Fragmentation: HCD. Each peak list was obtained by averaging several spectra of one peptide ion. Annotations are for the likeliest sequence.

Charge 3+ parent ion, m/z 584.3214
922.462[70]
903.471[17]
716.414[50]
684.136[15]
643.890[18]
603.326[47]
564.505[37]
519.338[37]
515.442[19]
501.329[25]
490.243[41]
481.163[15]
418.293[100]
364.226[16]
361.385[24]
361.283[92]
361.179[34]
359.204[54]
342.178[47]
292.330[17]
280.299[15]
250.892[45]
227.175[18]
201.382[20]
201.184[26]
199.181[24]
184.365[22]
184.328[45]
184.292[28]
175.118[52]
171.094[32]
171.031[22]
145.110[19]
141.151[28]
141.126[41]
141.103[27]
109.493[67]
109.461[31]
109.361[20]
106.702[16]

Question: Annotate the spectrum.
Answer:
- 175.118: y1+
- 359.204: y3+
- 490.243: y4+
- 603.326: y5+
- 716.414: y6+
- 418.293: b1+
- 519.338: b2+
- 922.462: b6+
- 342.178: y3-NH3+
- 501.329: b2-H2O+
- 199.181: IL-CO internal
- 227.175: IL internal

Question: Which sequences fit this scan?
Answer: (+304.21)-ITAGC(+57.02)DILLMPSR [99%]